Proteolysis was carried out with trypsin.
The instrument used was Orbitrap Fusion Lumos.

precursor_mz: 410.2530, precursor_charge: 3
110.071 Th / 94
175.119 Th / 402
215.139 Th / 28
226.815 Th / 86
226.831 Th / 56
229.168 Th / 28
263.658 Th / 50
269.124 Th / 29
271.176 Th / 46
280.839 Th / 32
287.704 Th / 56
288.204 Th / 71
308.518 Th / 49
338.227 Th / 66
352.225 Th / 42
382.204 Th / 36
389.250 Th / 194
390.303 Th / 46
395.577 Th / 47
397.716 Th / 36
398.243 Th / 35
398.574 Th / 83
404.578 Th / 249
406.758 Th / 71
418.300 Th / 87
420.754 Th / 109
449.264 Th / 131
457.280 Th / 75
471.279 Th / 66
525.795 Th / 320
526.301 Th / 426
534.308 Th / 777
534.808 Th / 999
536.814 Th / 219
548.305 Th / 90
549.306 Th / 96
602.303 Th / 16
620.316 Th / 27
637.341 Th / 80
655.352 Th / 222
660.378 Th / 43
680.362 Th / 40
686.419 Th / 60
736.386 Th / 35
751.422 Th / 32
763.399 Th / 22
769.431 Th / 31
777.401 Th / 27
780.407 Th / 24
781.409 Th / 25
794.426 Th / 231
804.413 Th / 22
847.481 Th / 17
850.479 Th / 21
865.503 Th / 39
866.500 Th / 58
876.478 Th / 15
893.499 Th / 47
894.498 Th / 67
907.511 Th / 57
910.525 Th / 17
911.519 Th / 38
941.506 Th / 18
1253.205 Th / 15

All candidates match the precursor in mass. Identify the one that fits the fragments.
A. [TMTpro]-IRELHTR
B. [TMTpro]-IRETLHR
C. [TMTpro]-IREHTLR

C

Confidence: confident
Assigned peaks: 110.071 immonium H, 175.119 y(1), 263.658 y(4)^2, 271.176 y(2)-NH3, 287.704 b(2)^2, 288.204 y(2), 352.225 b(3)^2, 389.250 y(3), 390.303 a(1), 397.716 y(6)-NH3^2, 404.578 prec-NH3^3, 418.300 b(1), 420.754 b(4)^2, 471.279 b(5)^2, 637.341 y(5)-H2O, 655.352 y(5), 686.419 b(3)-NH3, 794.426 y(6)-NH3